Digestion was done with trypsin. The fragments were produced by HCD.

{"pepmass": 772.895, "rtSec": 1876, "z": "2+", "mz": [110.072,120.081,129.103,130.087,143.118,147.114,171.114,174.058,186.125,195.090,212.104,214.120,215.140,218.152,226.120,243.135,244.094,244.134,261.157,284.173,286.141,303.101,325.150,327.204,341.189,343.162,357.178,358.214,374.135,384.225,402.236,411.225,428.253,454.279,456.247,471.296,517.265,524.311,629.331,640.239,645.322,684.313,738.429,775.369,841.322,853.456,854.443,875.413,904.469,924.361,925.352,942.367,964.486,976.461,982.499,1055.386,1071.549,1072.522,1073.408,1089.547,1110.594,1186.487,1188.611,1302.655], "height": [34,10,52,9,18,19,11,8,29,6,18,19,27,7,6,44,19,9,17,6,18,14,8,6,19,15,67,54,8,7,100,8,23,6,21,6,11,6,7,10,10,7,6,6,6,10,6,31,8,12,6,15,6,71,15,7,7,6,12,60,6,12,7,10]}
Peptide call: IENVLTTEQDPSAK
Certainty: 99%
Not ruled out: n/a
Modifications: none; Theoretical neutral mass: 1543.7730 Da; Matched intensity: 60%; Cleavages seen: 10 of 13
Annotation: y1-18 at 129.103 | y1-17 at 130.087 | y1 at 147.114 | int. NV-28 at 186.125 | int. NV at 214.120 | a2 at 215.140 | y2 at 218.152 | b2 at 243.135 | int. EN at 244.094 | int. ENV-18 at 325.150 | int. NVL at 327.204 | int. ENV at 343.162 | b3 at 357.178 | y4-18 at 384.225 | y4 at 402.236 | a4 at 428.253 | b4 at 456.247 | y5 at 517.265 | y6 at 645.322 | y8 at 875.413 | y9 at 976.461 | y10-17 at 1072.522 | y10 at 1089.547 | y11 at 1188.611 | y12 at 1302.655